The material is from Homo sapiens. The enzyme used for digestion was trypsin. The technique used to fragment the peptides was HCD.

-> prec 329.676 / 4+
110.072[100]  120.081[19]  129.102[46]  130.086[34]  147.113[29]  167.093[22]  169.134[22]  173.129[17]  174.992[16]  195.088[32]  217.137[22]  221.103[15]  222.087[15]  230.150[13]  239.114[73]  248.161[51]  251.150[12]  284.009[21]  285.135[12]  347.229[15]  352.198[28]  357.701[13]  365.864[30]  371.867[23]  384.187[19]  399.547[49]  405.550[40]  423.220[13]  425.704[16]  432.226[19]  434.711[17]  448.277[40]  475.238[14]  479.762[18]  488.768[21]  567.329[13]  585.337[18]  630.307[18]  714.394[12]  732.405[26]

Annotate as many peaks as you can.
imm(H) = 110.072, imm(F) = 120.081, y(1)-H2O = 129.102, y(1)-NH3 = 130.086, y(1) = 147.113, internal TH-H2O = 221.103, y(2)-H2O = 230.150, internal TH = 239.114, y(2) = 248.161, internal HL = 251.150, internal FH = 285.135, y(3) = 347.229, internal THL = 352.198, y(6)-H2O²⁺ = 357.701, y(9)³⁺ = 371.867, y(10)³⁺ = 405.550, y(7)-H2O²⁺ = 423.220, b(7)-H2O²⁺ = 425.704, y(7)²⁺ = 432.226, b(7)²⁺ = 434.711, y(4) = 448.277, y(8)-H2O²⁺ = 479.762, y(8)²⁺ = 488.768, y(5)-H2O = 567.329, y(5) = 585.337, y(6)-H2O = 714.394, y(6) = 732.405

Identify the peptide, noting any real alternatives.
TTHLMFHTVTK - near certain

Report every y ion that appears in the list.
y1, y2, y3, y4, y5, y6, y7, y8, y9 and y10.